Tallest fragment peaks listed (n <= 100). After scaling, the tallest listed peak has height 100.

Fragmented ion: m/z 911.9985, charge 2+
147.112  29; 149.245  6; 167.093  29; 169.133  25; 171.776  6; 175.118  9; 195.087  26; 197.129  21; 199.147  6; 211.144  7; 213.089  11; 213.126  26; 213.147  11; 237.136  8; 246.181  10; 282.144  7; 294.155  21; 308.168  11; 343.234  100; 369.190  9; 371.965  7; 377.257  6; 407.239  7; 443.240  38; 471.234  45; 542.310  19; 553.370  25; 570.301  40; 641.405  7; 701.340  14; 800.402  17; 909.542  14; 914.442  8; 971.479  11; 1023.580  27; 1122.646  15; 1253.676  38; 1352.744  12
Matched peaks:
- 147.112: y1 +K
- 246.181: y2 +V
- 343.234: y3 +P
- 553.370: y5 +PI
- 909.542: y9
- 1023.580: y10 +N
- 1122.646: y11 +V
- 1253.676: y12 +M
- 1352.744: y13 +V
- 471.234: b4
- 570.301: b5 +V
- 701.340: b6 +M
- 800.402: b7 +V
- 914.442: b8 +N
- 971.479: b9 +G
- 443.240: a4
- 542.310: a5
- 167.093: internal GH-CO
- 169.133: internal PV-CO
- 195.087: internal GH
- 197.129: internal PV
- 211.144: internal PI
- 237.136: internal HV
- 294.155: internal GHV
- 308.168: internal LGH
- 407.239: internal LGHV
Candidates, best first:
1. YLGHVMVNGPTTPIPVK, probability 99%
Formula: C84H135N21O22S | Precursor error: +0.7 ppm | Intensity explained: 85% | Source protein: Pyruvate carboxylase, mitochondrial (PC, P11498) | Position in protein: 503-519 | Cleavage: one end was not made by the enzyme

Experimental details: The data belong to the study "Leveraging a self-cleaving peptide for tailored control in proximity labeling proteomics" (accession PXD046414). The analysed material came from Homo sapiens. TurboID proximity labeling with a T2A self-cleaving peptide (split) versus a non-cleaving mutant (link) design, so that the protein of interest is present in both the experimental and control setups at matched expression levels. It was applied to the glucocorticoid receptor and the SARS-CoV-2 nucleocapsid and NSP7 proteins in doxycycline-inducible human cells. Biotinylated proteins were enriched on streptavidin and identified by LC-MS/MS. Experimental condition: material: cells; extract: streptavidin pull-down of biotinylated proteins. Digestion was done with trypsin. Spectra from Q Exactive HF. Fragment m/z values are singly charged equivalents where a charge could be assigned, and as recorded otherwise.